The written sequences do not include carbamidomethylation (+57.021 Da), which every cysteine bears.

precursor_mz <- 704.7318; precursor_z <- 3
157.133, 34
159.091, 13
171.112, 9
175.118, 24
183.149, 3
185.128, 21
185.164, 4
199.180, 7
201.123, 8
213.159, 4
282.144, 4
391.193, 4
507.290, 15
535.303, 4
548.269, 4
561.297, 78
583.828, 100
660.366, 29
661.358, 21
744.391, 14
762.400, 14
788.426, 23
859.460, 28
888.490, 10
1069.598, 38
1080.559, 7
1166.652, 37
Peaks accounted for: y(1) +R = 175.118; y(3) +SE = 391.193; y(5) +GL = 561.297; y(6) +V = 660.366; y(7) +Q = 788.426; y(8) +A = 859.460; y(10) +PL = 1069.598; y(10)++ = 535.303; y(11) +P = 1166.652; y(11)++ = 583.828; b(2) +AI = 185.128; a(2) = 157.133; int. GL = 171.112; int. LS = 201.123; int. PPLAQ = 507.290; int. PTTTF = 548.269; int. PTTTFI = 661.358
Best match: AIPTTTFITPPLAQVGLSER 0.90
Chemical formula: C96H158N24O29 | Theoretical neutral mass: 2111.1627 Da | Mass error: +5.2 ppm | Share of listed intensity explained: 86% | Bond coverage: 9 of 19 | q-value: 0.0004 | Order not fixed by the main ion series: A1-I2, P3-T9, P11-L12, G16-L17, S18-E19

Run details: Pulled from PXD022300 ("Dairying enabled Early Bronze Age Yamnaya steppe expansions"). The sample: organism: Homo sapiens; material: dental calculus (ancient). For digestion, trypsin was used. Data were collected on Q Exactive HF.